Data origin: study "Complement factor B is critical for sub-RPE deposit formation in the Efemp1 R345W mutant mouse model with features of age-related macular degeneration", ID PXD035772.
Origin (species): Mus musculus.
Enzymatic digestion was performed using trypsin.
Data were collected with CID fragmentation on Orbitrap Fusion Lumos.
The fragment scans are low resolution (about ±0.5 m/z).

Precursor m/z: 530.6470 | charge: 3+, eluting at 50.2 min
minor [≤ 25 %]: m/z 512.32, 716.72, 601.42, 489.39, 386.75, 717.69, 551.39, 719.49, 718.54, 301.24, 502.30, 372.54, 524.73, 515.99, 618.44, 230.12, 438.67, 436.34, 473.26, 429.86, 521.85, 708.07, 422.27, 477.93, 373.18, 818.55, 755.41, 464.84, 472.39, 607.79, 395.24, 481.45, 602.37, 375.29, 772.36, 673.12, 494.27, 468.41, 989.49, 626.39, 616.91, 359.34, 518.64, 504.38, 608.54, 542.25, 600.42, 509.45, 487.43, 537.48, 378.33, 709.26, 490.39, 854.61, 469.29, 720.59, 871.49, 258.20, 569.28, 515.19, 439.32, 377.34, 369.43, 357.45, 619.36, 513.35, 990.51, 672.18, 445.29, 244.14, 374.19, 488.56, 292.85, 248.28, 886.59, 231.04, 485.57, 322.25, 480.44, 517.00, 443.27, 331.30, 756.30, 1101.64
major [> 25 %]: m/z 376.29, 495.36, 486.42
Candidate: (tmt)-REQEVTELK(tmt) (confidence 99%)
Modifications: a TMT 6/10/11-plex tag on the N-terminus and a TMT 6/10/11-plex tag on K9 | Molecular formula: C63[13C]8H122N16[15N]2O22 | Theoretical neutral mass: 1588.9190 Da | Precursor error: +0.1 ppm | Intensity explained: 45% | Bond coverage: 5 of 8 | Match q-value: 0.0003 | Organism: Mus musculus | Precursor neutral mass: 1588.919 Da | Order taken from the database: R1-E4
Matched peaks:
m/z 376.29: y1
m/z 601.42: y3-NH3
m/z 489.39: y2
m/z 386.75: b4++
m/z 551.39: b7++
m/z 719.49: y4
m/z 524.73: parent-H2O+++
m/z 618.44: y3
m/z 436.34: b5++
m/z 818.55: y5
m/z 755.41: b4-NH3
m/z 472.39: y2-NH3
m/z 607.79: b8++
m/z 602.37: y3-NH3 M+1
m/z 772.36: b4
m/z 626.39: b3-NH3
m/z 359.34: y1-NH3
m/z 600.42: y3-H2O
m/z 490.39: y2 M+1
m/z 720.59: y4 M+1
m/z 377.34: y1 M+1
m/z 619.36: y3 M+1
m/z 756.30: b4-NH3 M+1